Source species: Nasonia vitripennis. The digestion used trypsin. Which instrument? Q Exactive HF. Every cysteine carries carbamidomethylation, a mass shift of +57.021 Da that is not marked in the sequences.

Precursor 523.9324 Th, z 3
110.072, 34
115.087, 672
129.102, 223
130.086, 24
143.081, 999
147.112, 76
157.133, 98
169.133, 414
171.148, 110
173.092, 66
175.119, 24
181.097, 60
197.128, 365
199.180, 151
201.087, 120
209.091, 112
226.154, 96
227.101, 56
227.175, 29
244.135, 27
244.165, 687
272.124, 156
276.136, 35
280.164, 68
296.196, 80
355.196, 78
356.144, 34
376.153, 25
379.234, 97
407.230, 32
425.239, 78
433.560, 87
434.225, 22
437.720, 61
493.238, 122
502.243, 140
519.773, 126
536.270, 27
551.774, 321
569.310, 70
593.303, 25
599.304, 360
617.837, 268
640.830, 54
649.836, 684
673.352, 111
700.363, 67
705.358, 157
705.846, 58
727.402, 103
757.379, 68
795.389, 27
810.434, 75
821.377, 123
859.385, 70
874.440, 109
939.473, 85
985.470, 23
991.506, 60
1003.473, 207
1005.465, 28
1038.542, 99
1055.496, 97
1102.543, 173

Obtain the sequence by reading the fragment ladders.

Precursor (3+) at m/z 523.9324: neutral mass 1568.775 Da.

From a start of water plus a proton (19.018), the y ions read from the C-terminal end:
y1 147.112: +128.094 = K
y2 244.165: +97.053 = P
y? 599.304: +355.139 = a gap of unknown composition
y? 727.402: +128.098 = K
y? 874.440: +147.038 = M(+15.99)
y? 1003.473: +129.033 = E
y? 1102.543: +99.070 = V
Intact peptide (MH+) less the final y ion: 467.24 = a gap of unknown composition

b ions in order from the N-terminus, measured from a proton (1.007):
b2 143.081: +142.074 = possibly A + A
b3 272.124: +129.043 = E

The complement of y 1102.543 lies 196.12 from b 272.124: a gap consistent with P + V

Together the steps give [gap 142.074]E[gap 196.12]VEM[+15.9949]K[gap 355.139]PK, with each open stretch written as its mass.

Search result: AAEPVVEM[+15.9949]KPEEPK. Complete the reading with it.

The gap of 142.074 is AA, calculated 142.074.
The gap of 196.12 is PV, calculated 196.121.
The gap of 355.139 is PEE, calculated 355.138.
Its calculated mass is 1568.776 Da, and the precursor gives 1568.775.

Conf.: confident, 99%
Interpreted peaks: a2+ (115.09), y1-H2O+ (129.10), y1-NH3+ (130.09), b2+ (143.08), y1+ (147.11), internal PV-CO (169.13), internal AE-CO (173.09), internal PV (197.13), internal AE (201.09), internal EP-H2O (209.09), y2-H2O+ (226.15), internal EP (227.10), y2+ (244.17), b3+ (272.12), internal M[+15.9949]K (276.14), internal PVV (296.20), y3-H2O+ (355.20), internal PEE (356.14), internal VEM[+15.9949] (376.15), internal EPVV (425.24), y11+++ (433.56), y7++ (437.72), y8-H2O++ (493.24), y9-CH4SO++ (519.77), y9++ (551.77), y5+ (599.30), y11-CH4SO++ (617.84), y11-H2O++ (640.83), y11++ (649.84), internal PVVEM[+15.9949]K (700.36), y12-H2O++ (705.36), y12-NH3++ (705.85), y6+ (727.40), y7-CH4SO+ (810.43), y7+ (874.44), y8-CH4SO+ (939.47), y8-H2O+ (985.47), y8+ (1003.47), y9-CH4SO+ (1038.54), y9+ (1102.54)